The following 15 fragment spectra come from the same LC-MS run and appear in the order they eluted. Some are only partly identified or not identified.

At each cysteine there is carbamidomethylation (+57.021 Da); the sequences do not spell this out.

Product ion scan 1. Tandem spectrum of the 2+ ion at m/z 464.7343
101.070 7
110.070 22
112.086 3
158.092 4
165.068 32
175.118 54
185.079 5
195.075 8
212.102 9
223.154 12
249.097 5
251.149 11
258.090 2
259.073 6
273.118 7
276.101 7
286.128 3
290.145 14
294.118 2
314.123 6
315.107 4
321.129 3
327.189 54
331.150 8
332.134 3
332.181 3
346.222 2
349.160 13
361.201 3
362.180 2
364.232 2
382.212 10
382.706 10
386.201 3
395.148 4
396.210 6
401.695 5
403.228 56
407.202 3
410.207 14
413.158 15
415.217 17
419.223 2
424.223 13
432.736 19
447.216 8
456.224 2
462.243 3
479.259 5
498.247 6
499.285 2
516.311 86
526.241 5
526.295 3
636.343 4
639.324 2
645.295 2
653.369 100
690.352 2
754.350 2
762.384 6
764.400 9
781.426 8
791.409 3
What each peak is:
* 175.12 = y1 +R
* 290.15 = y2 +D
* 403.23 = y3 +I
* 516.31 = y4 +I
* 653.37 = y5 +H
* 327.19 = y5++
* 781.43 = y6 +Q
* 276.10 = b2 +M[+15.9949]Q
* 413.16 = b3 +H
* 526.24 = b4 +I
* 639.32 = b5 +I
* 754.35 = b6 +D
* 158.09 = y1-NH3
* 273.12 = y2-NH3
* 386.20 = y3-NH3
* 499.29 = y4-NH3
* 636.34 = y5-NH3
* 764.40 = y6-NH3
* 382.21 = y6-H2O++
* 382.71 = y6-NH3++
* 212.10 = b2-CH4SO
* 258.09 = b2-H2O
* 259.07 = b2-NH3
* 349.16 = b3-CH4SO
* 395.15 = b3-H2O
* 462.24 = b4-CH4SO
* 690.35 = b6-CH4SO
* 498.25 = a4
* 432.74 = prec-CH4SO++
* 456.22 = prec-NH3++
* 223.15 = int. HI-CO
* 251.15 = int. HI
* 364.23 = int. HII
* 479.26 = int. HIID
* 101.07 = imm(Q)
* 110.07 = imm(H)
* 112.09 = imm(R-NH3)
Proposed sequence: M[+15.9949]QHIIDR - almost certain
Calculated mass: 927.4596 Da | Species: Flavobacterium johnsoniae

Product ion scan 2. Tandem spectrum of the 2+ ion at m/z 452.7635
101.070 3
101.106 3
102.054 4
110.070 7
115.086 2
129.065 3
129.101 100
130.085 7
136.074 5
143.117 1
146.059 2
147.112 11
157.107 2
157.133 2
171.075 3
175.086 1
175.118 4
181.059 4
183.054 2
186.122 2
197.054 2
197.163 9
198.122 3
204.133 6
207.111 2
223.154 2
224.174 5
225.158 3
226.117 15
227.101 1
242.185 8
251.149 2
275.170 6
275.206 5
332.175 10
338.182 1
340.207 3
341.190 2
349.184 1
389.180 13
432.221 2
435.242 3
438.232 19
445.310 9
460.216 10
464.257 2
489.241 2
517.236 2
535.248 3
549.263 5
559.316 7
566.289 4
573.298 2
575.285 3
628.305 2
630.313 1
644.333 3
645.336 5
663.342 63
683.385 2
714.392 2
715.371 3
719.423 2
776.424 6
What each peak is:
* 147.11 = y1 +K
* 204.13 = y2 +G
* 275.17 = y3 +A
* 438.23 = y4 +Y
* 566.29 = y5 +Q
* 663.34 = y6 +P
* 332.18 = y6++
* 776.42 = y7 +L
* 242.19 = b2 +KL
* 129.10 = y1-H2O
* 130.09 = y1-NH3
* 186.12 = y2-H2O
* 549.26 = y5-NH3
* 224.17 = b2-H2O
* 225.16 = b2-NH3
* 683.39 = b6-H2O
* 101.11 = a1
* 389.18 = int. PQY
* 460.22 = int. PQYA
* 517.24 = int. PQYAG
* 101.07 = imm(Q)
* 136.07 = imm(Y)
Proposed sequence: KLPQYAGK - almost certain
Calculated mass: 903.5178 Da | Species: Flavobacterium johnsoniae

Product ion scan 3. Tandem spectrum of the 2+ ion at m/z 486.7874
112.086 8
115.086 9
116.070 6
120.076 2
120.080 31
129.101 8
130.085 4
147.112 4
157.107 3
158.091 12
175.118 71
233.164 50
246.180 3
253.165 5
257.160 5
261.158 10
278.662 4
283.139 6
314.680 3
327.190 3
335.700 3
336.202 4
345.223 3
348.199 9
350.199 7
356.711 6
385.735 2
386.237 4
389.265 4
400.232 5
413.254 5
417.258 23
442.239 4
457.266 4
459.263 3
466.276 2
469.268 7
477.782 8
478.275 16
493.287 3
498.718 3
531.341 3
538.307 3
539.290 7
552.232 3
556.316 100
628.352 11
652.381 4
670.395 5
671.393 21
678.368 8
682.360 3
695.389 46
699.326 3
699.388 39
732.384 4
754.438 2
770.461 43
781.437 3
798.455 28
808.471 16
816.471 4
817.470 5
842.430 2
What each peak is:
* 175.12 = y1 +R
* 345.22 = y3 +AV
* 459.26 = y4 +N
* 556.32 = y5 +P
* 278.66 = y5++
* 356.71 = y6++ +R
* 413.25 = y7++ +I
* 261.16 = b2 +FI
* 417.26 = b3 +R
* 628.35 = b5 +PN
* 314.68 = b5++
* 699.39 = b6 +A
* 350.20 = b6++
* 798.46 = b7 +V
* 157.11 = y1-H2O
* 158.09 = y1-NH3
* 257.16 = y2-NH3
* 442.24 = y4-NH3
* 539.29 = y5-NH3
* 695.39 = y6-NH3
* 348.20 = y6-NH3++
* 808.47 = y7-NH3
* 400.23 = b3-NH3
* 682.36 = b6-NH3
* 781.44 = b7-NH3
* 233.16 = a2
* 389.27 = a3
* 671.39 = a6
* 770.46 = a7
* 477.78 = prec-H2O++
* 478.28 = prec-NH3++
* 283.14 = int. PNA
* 112.09 = imm(R-NH3)
* 120.08 = imm(F)
Proposed sequence: FIRPNAVR - almost certain
Calculated mass: 971.5665 Da | Species: Flavobacterium johnsoniae

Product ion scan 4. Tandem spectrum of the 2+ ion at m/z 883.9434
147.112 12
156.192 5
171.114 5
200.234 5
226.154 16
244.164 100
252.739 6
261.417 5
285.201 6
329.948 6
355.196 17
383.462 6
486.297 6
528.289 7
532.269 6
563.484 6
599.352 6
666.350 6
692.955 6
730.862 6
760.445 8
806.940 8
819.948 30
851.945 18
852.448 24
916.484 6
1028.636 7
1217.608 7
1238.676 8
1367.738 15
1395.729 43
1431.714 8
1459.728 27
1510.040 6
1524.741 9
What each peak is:
* 147.11 = y1 +K
* 244.16 = y2 +P
* 486.30 = y4 +LE
* 285.20 = b2 +KR
* 528.29 = b4 +NE
* 916.48 = b7 +IFQ
* 532.27 = b8++ +M[+15.9949]
* 226.15 = y2-H2O
* 355.20 = y3-H2O
* 1217.61 = b10-CH4SO
* 1459.73 = b12-CH4SO
* 851.95 = prec-CH4SO++
* 852.45 = prec-CH4SO++ isotope
Proposed sequence: KRNEIFQM[+15.9949]AM[+15.9949]LEPK - almost certain
Calculated mass: 1765.8855 Da | Species: Flavobacterium johnsoniae

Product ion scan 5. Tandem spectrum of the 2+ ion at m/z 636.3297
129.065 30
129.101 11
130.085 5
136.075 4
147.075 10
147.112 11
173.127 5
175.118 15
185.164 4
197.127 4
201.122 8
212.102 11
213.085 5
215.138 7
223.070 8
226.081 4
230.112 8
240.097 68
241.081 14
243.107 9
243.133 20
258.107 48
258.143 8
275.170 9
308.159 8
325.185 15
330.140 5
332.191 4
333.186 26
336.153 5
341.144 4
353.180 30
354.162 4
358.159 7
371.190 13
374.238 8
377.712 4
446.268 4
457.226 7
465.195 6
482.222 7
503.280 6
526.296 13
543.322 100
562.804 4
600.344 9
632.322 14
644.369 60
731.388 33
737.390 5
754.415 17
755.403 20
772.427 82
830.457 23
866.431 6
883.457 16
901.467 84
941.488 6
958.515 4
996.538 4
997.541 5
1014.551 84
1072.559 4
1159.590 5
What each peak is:
* 175.12 = y1 +R
* 333.19 = y3 +GT
* 446.27 = y4 +I
* 543.32 = y5 +P
* 644.37 = y6 +T
* 772.43 = y7 +Q
* 901.47 = y8 +E
* 1014.55 = y9 +L
* 258.11 = b2 +EQ
* 371.19 = b3 +L
* 526.30 = y5-NH3
* 754.42 = y7-H2O
* 755.40 = y7-NH3
* 377.71 = y7-H2O++
* 883.46 = y8-H2O
* 996.54 = y9-H2O
* 562.80 = y10-H2O++
* 240.10 = b2-H2O
* 241.08 = b2-NH3
* 353.18 = b3-H2O
* 354.16 = b3-NH3
* 482.22 = b4-H2O
* 230.11 = a2
* 215.14 = int. LE-CO
* 243.13 = int. LE
Proposed sequence: EQLEQTPIGTR - almost certain
Calculated mass: 1270.6517 Da | Species: Flavobacterium johnsoniae
Probable second peptide in the scan: LSNQVVEEVQK (2+), giving y1 147.11, b2 201.12, y2 275.17, y3 374.24, y4 503.28, y5 632.32, y6 731.39, y7 830.46, y8 958.52, y9 1072.56, y10 1159.59

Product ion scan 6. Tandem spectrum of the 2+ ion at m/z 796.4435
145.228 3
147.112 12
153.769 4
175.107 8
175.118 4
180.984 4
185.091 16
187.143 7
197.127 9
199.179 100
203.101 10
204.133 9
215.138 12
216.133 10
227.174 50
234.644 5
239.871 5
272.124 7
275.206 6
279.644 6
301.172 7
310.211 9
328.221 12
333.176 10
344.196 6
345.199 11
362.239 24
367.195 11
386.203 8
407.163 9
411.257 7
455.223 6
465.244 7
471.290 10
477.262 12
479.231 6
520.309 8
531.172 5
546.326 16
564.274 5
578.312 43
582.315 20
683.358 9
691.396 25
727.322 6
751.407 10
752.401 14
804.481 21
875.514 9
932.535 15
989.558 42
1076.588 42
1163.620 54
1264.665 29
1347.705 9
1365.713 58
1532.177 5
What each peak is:
* 147.11 = y1 +K
* 275.21 = y2 +K
* 362.24 = y3 +S
* 477.26 = y4 +D
* 578.31 = y5 +T
* 691.40 = y6 +I
* 804.48 = y7 +L
* 875.51 = y8 +A
* 932.54 = y9 +G
* 989.56 = y10 +G
* 1076.59 = y11 +S
* 1163.62 = y12 +S
* 582.32 = y12++
* 1264.67 = y13 +T
* 1365.71 = y14 +T
* 683.36 = y14++
* 227.17 = b2 +II
* 328.22 = b3 +T
* 1347.71 = y14-H2O
* 310.21 = b3-H2O
* 411.26 = b4-H2O
* 199.18 = a2
* 175.11 = int. TT-CO
* 185.09 = int. TT-H2O
* 187.14 = int. IT-CO
* 197.13 = int. IT-H2O
* 203.10 = int. TT
* 215.14 = int. IT
* 216.13 = int. SK
Proposed sequence: IITTSSGGALITDSKK - almost certain
Calculated mass: 1590.8829 Da | Species: Flavobacterium johnsoniae

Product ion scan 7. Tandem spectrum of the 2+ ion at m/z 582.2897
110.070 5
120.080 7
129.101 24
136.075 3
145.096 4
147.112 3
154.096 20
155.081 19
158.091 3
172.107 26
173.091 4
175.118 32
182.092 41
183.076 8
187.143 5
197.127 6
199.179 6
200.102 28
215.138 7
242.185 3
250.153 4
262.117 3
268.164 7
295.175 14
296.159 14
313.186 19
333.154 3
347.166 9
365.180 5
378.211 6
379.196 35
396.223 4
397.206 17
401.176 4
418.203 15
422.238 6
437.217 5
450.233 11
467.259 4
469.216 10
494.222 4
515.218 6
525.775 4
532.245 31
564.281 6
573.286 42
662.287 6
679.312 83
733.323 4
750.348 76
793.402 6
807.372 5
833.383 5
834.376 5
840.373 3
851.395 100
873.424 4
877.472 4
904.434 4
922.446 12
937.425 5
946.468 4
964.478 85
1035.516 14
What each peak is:
* 175.12 = y1 +R
* 347.17 = y3 +GD
* 418.20 = y4 +A
* 532.25 = y5 +N
* 679.31 = y6 +F
* 750.35 = y7 +A
* 851.40 = y8 +T
* 964.48 = y9 +L
* 1035.52 = y10 +A
* 200.10 = b2 +QA
* 313.19 = b3 +L
* 158.09 = y1-NH3
* 401.18 = y4-NH3
* 515.22 = y5-NH3
* 662.29 = y6-NH3
* 733.32 = y7-NH3
* 833.38 = y8-H2O
* 834.38 = y8-NH3
* 946.47 = y9-H2O
* 182.09 = b2-H2O
* 183.08 = b2-NH3
* 295.18 = b3-H2O
* 296.16 = b3-NH3
* 396.22 = b4-H2O
* 397.21 = b4-NH3
* 467.26 = b5-H2O
* 172.11 = a2
* 573.29 = prec-H2O++
* 145.10 = int. TA-CO
* 155.08 = int. TA-H2O
* 173.09 = int. TA
* 187.14 = int. LT-CO
* 197.13 = int. LT-H2O
* 215.14 = int. LT
* 262.12 = int. FN
* 333.15 = int. AFN
* 120.08 = imm(F)
Proposed sequence: QALTAFNAGDR - almost certain
Calculated mass: 1162.5731 Da | Species: Flavobacterium johnsoniae

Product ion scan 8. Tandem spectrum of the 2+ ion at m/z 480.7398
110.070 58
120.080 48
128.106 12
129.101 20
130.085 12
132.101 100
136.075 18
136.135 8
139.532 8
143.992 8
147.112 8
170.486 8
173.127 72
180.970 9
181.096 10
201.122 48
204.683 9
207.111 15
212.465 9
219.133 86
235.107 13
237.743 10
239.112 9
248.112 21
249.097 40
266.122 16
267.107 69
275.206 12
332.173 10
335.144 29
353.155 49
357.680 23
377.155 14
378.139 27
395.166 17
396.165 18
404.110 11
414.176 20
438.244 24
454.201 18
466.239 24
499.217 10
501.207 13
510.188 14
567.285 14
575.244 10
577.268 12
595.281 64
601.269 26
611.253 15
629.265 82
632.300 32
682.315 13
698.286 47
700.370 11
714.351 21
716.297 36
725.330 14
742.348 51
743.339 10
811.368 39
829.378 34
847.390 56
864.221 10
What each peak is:
* 132.10 = y1 +L
* 219.13 = y2 +S
* 632.30 = y5 +HEF
* 847.39 = y7 +SQ
* 201.12 = b2 +IS
* 466.24 = b4 +QH
* 595.28 = b5 +E
* 742.35 = b6 +F
* 829.38 = b7 +S
* 743.34 = y6-NH3
* 577.27 = b5-H2O
* 811.37 = b7-H2O
* 173.13 = a2
* 438.24 = a4
* 567.29 = a5
* 714.35 = a6
* 207.11 = int. FS-CO
* 235.11 = int. FS
* 239.11 = int. HE-CO
* 249.10 = int. HE-H2O
* 266.12 = int. QH
* 267.11 = int. HE
* 335.14 = int. SQH-H2O
* 353.16 = int. SQH
* 377.16 = int. QHE-H2O
* 395.17 = int. QHE
* 396.17 = int. HEF-H2O
* 414.18 = int. HEF
* 501.21 = int. HEFS
* 110.07 = imm(H)
* 120.08 = imm(F)
Proposed sequence: ISQHEFSL - almost certain
Calculated mass: 959.4712 Da | Species: Flavobacterium johnsoniae

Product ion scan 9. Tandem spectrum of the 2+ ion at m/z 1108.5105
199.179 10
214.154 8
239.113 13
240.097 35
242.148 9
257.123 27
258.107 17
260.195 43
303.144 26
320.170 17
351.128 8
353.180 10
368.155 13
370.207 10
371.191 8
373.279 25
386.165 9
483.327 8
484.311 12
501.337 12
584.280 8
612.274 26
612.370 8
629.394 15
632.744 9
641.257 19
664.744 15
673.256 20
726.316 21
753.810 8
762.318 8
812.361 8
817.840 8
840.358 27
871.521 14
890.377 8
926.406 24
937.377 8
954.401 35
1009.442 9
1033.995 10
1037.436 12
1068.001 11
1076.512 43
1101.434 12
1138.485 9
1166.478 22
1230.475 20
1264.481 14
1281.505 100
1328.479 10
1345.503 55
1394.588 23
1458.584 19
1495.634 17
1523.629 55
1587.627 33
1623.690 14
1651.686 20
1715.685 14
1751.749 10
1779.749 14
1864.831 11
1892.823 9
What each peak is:
* 260.20 = y2 +IK
* 373.28 = y3 +L
* 501.34 = y4 +Q
* 629.39 = y5 +Q
* 871.52 = y7 +LE
* 320.17 = b2 +YR
* 612.27 = b4 +YE
* 726.32 = b5 +N
* 840.36 = b6 +N
* 954.40 = b7 +N
* 1101.43 = b8 +M[+15.9949]
* 1230.48 = b9 +E
* 1345.50 = b10 +D
* 673.26 = b10++
* 1458.58 = b11 +L
* 1587.63 = b12 +E
* 1715.69 = b13 +Q
* 483.33 = y4-H2O
* 484.31 = y4-NH3
* 612.37 = y5-NH3
* 303.14 = b2-NH3
* 937.38 = b7-NH3
* 1037.44 = b8-CH4SO
* 1166.48 = b9-CH4SO
* 1281.51 = b10-CH4SO
* 1328.48 = b10-NH3
* 664.74 = b10-NH3++
* 1394.59 = b11-CH4SO
* 1523.63 = b12-CH4SO
* 1651.69 = b13-CH4SO
* 1779.75 = b14-CH4SO
* 1892.82 = b15-CH4SO
* 584.28 = a4
* 812.36 = a6
* 926.41 = a7
* 1076.51 = prec-CH4SO++
* 214.15 = int. QL-CO
* 240.10 = int. EQ-H2O
* 242.15 = int. QL
* 257.12 = int. QQ
* 258.11 = int. EQ
* 353.18 = int. LEQ-H2O
* 368.16 = int. EQQ-H2O
* 370.21 = int. QQL
* 371.19 = int. LEQ
* 386.17 = int. EQQ
Proposed sequence: YRYENNNM[+15.9949]EDLEQQLIK - almost certain
Calculated mass: 2215.0215 Da | Species: Flavobacterium johnsoniae

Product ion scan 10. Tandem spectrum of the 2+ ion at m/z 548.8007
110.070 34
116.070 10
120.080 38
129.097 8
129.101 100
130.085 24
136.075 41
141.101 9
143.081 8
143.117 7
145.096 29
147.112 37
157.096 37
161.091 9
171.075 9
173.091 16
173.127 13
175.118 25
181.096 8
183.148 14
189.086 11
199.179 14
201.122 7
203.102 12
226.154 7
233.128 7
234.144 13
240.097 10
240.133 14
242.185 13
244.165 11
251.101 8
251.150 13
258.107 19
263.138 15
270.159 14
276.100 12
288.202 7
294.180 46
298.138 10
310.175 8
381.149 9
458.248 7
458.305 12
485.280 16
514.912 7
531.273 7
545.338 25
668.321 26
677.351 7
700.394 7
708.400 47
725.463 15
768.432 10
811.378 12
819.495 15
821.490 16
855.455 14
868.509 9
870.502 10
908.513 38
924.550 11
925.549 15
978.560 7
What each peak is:
* 175.12 = y1 +R
* 288.20 = y2 +L
* 458.31 = y4 +GI
* 545.34 = y5 +S
* 708.40 = y6 +Y
* 821.49 = y7 +I
* 908.51 = y8 +S
* 189.09 = b2 +ST
* 171.08 = b2-H2O
* 258.11 = b3-H2O
* 161.09 = a2
* 136.08 = imm(Y)
Proposed sequence: STSIYSGILR - almost certain
Calculated mass: 1095.5924 Da | Species: Flavobacterium johnsoniae

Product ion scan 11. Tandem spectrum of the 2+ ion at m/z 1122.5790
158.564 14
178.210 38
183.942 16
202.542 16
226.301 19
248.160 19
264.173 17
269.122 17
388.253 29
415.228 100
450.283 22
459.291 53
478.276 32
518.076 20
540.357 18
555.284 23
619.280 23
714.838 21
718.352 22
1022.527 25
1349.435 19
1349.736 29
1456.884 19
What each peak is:
* 415.23 = y5
* 619.28 = y7 +GM[+15.9949]
* 478.28 = b5
* 1022.53 = b10
* 1349.74 = b13 +TLL
* 555.28 = y7-CH4SO
* 718.35 = y8-CH4SO
* 450.28 = a5
* 269.12 = int. PGGG
Proposed sequence: LIGHGIETSNTLLLYGM[+15.9949]PGGGK - about even

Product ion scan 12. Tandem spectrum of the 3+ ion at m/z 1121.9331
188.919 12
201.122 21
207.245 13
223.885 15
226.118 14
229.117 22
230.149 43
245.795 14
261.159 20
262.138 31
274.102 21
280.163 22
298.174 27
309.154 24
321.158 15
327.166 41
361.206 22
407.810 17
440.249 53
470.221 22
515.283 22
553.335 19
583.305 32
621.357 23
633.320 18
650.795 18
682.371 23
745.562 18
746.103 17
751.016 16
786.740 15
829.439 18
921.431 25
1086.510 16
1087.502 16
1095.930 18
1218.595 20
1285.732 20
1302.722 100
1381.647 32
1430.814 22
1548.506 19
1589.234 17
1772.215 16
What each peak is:
* 262.14 = y2 +DK
* 361.21 = y3 +V
* 621.36 = y5 +FL
* 1302.72 = y12
* 1430.81 = y13 +K
* 229.12 = b2 +EV
* 515.28 = b5 +TKG
* 921.43 = b8 +EYN
* 1218.60 = b11 +PSL
* 1381.65 = b12 +Y
* 440.25 = b4-H2O
* 1087.50 = b10-H2O
* 201.12 = a2
* 274.10 = int. SGE
* 280.16 = int. PSL-H2O
* 298.17 = int. PSL
* 309.15 = int. PTQ-H2O
* 327.17 = int. PTQ
* 470.22 = int. PVSGE
* 553.34 = int. PTQLI
* 583.31 = int. PVSGEL
Proposed sequence: EVTKGEYNPSLYPTQLIKPVSGELVFLVDK - highly likely
Calculated mass: 3362.8014 Da | Species: Flavobacterium johnsoniae

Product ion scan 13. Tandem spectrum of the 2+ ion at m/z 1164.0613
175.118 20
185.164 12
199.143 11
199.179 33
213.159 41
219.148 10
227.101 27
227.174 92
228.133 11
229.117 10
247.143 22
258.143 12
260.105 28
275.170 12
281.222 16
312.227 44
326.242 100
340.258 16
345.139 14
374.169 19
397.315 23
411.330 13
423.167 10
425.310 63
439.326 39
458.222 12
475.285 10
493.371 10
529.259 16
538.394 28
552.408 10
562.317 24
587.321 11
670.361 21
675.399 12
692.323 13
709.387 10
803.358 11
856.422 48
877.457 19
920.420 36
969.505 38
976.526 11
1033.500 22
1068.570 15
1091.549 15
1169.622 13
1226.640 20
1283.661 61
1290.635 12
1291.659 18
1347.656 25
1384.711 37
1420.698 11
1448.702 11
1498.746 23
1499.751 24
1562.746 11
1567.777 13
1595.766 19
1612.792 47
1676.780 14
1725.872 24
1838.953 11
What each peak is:
* 275.17 = y2 +QK
* 475.29 = y4 +SI
* 562.32 = y5 +S
* 675.40 = y6 +I
* 877.46 = y8 +SD
* 976.53 = y9 +V
* 1091.55 = y10 +D
* 1291.66 = y12 +SL
* 1420.70 = y13 +E
* 1567.78 = y14 +F
* 229.12 = b2 +LD
* 258.14 = y2-NH3
Proposed sequence: LDSPEFAFESLDVSDISSIQK - highly likely
Calculated mass: 2326.1216 Da | Species: Flavobacterium johnsoniae
Probable second peptide in the scan: ILVVLLNNTGGTVLGEM[+15.9949]NNAIR (2+), giving y1 175.12, b2 227.17, b3 326.24, b4 425.31, b5 538.39, y5 587.32, y8 920.42, y9 1033.50, y12 1290.64, y13 1347.66, y14 1448.70, y15 1562.75

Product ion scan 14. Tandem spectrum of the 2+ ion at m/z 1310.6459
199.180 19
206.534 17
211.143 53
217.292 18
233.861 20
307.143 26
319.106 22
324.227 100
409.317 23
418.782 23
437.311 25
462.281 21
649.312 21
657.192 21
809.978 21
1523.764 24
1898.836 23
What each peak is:
* 307.14 = y2 +CK
* 211.14 = b2 +IP
* 324.23 = b3 +L
* 437.31 = b4 +I
* 409.32 = a4
Proposed sequence: IPLIIMGYFNPM[+15.9949]LQYGVEAFCK - less likely / IPLIIM[+15.9949]GYFNPMLQYGVEAFCK - less likely
Localization is not certain.

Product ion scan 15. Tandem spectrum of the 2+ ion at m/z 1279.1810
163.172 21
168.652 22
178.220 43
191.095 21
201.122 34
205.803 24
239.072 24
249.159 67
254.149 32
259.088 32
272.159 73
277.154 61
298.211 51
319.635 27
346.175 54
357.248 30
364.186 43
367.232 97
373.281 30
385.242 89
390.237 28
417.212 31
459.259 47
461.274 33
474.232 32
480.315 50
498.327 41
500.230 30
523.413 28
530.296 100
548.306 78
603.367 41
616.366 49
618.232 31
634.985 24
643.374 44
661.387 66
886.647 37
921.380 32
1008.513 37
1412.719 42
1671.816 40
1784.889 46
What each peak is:
* 373.28 = y3 +IIK
* 603.37 = y5 +TE
* 1008.51 = y8 +EEF
* 1412.72 = y12
* 277.15 = b2 +YL
* 364.19 = b3 +S
* 548.31 = b5 +LA
* 661.39 = b6 +L
* 346.18 = b3-H2O
* 459.26 = b4-H2O
* 530.30 = b5-H2O
* 643.37 = b6-H2O
* 249.16 = a2
* 254.15 = int. SLA-H2O
* 272.16 = int. SLA
* 298.21 = int. LAL
* 385.24 = int. LSLA
Proposed sequence: YLSLALIIEEGFSLEEFTEIIK - highly likely
Calculated mass: 2556.3615 Da | Species: Flavobacterium johnsoniae

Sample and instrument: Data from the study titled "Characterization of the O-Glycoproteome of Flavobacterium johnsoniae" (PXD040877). The sample comes from Flavobacterium johnsoniae UW101. Sample conditions: strain: UW101; material: soluble fraction; extract: SDS-PAGE gel bands, trypsin digest. enzyme=trypsin. Instrument used: Orbitrap Fusion Lumos.